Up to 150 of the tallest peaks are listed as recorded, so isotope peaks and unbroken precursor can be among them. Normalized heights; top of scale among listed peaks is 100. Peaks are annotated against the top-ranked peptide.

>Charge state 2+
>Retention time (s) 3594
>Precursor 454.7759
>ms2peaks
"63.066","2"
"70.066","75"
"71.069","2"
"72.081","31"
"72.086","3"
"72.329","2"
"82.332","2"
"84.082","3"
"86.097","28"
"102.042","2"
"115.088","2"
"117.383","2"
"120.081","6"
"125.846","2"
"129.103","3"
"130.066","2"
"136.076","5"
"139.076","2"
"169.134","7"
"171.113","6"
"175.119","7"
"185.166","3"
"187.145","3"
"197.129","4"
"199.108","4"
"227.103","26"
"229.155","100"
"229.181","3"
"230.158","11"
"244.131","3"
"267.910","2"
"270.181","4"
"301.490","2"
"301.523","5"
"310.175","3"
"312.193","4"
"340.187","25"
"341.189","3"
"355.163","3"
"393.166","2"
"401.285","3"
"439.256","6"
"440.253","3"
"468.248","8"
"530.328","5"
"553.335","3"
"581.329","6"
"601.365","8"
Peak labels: 229.155 [y_2], 171.113 [b_2], 468.248 [b_5], 581.329 [b_6], 440.253 [a_5], 553.335 [a_6], 169.134 [int VP-CO], 197.129 [int VP], 199.108 [int PE-CO], 227.103 [int PE], 340.187 [int PEI], 355.163 [int GAPE], 439.256 [int PEIV], 70.066 [Imm-P], 72.081 [Imm-V], 86.097 [Imm-L/I], 71.069 [Imm-P M+1], 230.158 [y_2 M+1], 341.189 [int PEI M+1]
What it could be:
1. LGAPEIVPL | 0.90
Calculated mass: 907.5379 Da
Precursor error: -0.7 ppm
Share of listed intensity explained: 78%
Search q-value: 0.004
From protein: Glycerol-3-phosphate dehydrogenase/oxidase (OGH68_21795, A0ABY6ICY5)
Residues: 560-568
Observed mass: 907.537 Da

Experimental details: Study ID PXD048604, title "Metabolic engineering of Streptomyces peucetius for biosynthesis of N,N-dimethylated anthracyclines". Taxonomy: Streptomyces peucetius subsp. caesius. For digestion, trypsin was used. Mass spectrometer Q Exactive HF, fragmentation HCD.